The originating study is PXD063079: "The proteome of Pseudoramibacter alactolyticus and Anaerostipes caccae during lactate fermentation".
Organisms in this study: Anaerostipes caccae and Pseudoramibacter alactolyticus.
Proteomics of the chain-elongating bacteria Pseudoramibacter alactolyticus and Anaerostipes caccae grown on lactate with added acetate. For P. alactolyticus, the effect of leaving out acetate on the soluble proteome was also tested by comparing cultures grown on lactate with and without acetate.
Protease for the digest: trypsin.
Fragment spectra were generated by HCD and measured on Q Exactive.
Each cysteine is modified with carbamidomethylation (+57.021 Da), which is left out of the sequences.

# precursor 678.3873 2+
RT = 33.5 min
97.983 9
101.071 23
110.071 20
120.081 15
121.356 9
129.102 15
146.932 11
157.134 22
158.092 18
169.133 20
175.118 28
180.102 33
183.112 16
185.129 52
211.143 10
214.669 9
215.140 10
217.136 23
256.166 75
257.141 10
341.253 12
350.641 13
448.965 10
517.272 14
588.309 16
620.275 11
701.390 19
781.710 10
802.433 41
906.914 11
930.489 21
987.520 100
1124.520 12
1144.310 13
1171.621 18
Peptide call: IAAIGQTLAAEAAR (confidence 99%)
PTMs: none | Chemical formula: C58H102N18O19 | Error: +2.3 ppm | Share of listed intensity explained: 61% | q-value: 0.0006 | Source protein: Dihydropyrimidinase (hydA, E6ME49) | Residues: 31-44
Assignments: {"imm. Q": 101.071, "a2": 157.134, "y1-NH3": 158.092, "y1": 175.118, "b2": 185.129, "TL internal": 215.140, "b3": 256.166, "y5": 517.272, "y6": 588.309, "y7": 701.390, "y8": 802.433, "y9": 930.489, "y10": 987.520, "y12": 1171.621}